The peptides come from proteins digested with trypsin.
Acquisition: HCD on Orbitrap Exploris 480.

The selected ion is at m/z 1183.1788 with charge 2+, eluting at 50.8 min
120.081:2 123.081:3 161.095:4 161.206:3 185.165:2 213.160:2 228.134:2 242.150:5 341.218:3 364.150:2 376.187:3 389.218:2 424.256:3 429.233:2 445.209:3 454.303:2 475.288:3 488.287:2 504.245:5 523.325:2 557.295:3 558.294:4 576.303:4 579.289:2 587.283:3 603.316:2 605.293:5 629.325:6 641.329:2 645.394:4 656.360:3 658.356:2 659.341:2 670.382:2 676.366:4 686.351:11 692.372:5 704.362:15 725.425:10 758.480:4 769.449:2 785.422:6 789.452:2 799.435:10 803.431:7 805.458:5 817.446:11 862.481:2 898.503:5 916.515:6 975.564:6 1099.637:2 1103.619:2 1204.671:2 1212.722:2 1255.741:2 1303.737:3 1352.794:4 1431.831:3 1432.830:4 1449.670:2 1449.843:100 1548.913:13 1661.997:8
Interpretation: GALFDTVIVPPNQAAILGIGATVK (confidence 99%)
Modifications: none | Monoisotopic mass: 2364.3417 Da | Explained intensity: 74% | Cleavages seen: 12 of 23 | Order not shown by the fragments: G1-L3, N12-I16, G18-I19, G20-K24
Identified fragments:
| m/z | ion |
|---|---|
| 475.288 | y5 |
| 645.394 | y7 |
| 758.480 | y8 |
| 1255.741 | y13 |
| 1352.794 | y14 |
| 1449.843 | y15 |
| 725.425 | y15²⁺ |
| 1548.913 | y16 |
| 1661.997 | y17 |
| 242.150 | b3 |
| 389.218 | b4 |
| 504.245 | b5 |
| 605.293 | b6 |
| 704.362 | b7 |
| 817.446 | b8 |
| 916.515 | b9 |
| 1431.831 | y15-H2O |
| 587.283 | b6-H2O |
| 686.351 | b7-H2O |
| 799.435 | b8-H2O |
| 898.503 | b9-H2O |
| 676.366 | a7 |
| 789.452 | a8 |
| 185.165 | int(VI-CO) |
| 213.160 | int(VI) |
| 228.134 | int(GIG) |
| 341.218 | int(LGIG) |
| 364.150 | int(FDT) |
| 376.187 | int(LFD) |
| 429.233 | int(DTVI) |
| 579.289 | int(PPNQAA) |
| 120.081 | imm F |
| 1432.830 | y15-H2O isotope |